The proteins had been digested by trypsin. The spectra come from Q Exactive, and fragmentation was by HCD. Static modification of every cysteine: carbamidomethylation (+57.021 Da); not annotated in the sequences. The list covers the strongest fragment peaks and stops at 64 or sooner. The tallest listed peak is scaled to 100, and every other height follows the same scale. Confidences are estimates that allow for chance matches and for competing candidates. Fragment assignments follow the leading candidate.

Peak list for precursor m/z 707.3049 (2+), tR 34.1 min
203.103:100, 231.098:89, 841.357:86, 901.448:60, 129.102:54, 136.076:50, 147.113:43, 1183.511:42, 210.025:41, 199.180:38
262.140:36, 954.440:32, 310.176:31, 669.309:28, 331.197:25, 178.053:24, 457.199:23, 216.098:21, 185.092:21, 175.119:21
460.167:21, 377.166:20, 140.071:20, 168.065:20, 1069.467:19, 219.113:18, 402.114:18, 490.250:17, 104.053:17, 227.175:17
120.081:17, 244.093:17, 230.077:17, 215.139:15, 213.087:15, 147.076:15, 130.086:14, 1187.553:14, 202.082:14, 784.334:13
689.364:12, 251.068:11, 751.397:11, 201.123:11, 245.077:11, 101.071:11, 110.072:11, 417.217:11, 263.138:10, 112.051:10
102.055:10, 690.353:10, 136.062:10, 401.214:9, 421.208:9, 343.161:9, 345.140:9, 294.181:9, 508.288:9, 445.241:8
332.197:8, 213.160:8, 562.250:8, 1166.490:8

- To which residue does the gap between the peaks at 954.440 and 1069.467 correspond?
  They sit 115.027 apart, and that matches aspartate (D) (residue mass 115.027).

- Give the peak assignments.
  y1 at 147.113, y2 at 310.176, y5 at 669.309, y6 at 784.334, y7 at 841.357, y8 at 954.440, y9 at 1069.467, y10 at 1183.511, b2 at 231.098, b3 at 345.140, b4 at 460.167, y1-H2O at 129.102, y1-NH3 at 130.086, y3-H2O at 421.208, y10-NH3 at 1166.490, b2-H2O at 213.087, a2 at 203.103, internal ND-CO at 202.082, internal EN-CO at 216.098, internal ND at 230.077, internal EN at 244.093, internal NDL at 343.161, E immonium at 102.055, Y immonium at 136.076

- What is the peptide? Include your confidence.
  {"TENDLGDTEEYK": "99%"}